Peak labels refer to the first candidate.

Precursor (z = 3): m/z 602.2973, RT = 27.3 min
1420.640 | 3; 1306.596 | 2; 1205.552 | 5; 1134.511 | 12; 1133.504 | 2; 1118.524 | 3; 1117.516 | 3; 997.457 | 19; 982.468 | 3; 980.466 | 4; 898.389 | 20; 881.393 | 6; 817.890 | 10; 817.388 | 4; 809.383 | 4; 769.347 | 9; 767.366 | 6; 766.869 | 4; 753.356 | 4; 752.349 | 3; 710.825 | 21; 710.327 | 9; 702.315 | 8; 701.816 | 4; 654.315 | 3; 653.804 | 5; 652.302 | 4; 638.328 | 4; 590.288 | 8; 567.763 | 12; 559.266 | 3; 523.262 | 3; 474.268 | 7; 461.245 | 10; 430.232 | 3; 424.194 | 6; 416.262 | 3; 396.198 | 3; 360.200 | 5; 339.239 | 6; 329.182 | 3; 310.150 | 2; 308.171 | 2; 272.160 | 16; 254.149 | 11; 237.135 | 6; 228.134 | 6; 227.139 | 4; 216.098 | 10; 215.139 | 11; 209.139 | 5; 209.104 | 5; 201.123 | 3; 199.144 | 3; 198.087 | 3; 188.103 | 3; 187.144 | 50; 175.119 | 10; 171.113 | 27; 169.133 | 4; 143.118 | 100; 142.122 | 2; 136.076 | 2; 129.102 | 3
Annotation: -
Peptide call: unidentified
Neutral mass: 1803.870 Da

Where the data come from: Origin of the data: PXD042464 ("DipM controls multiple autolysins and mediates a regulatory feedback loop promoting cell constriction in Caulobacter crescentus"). The sample analysed here came from Caulobacter vibrioides. The sample: strain: NA1000 derivative; material: cells; extract: anti-FLAG co-immunoprecipitation after formaldehyde crosslinking. The proteins were cleaved with trypsin. The mass spectrometer used was Q Exactive Plus, with HCD as the fragmentation method.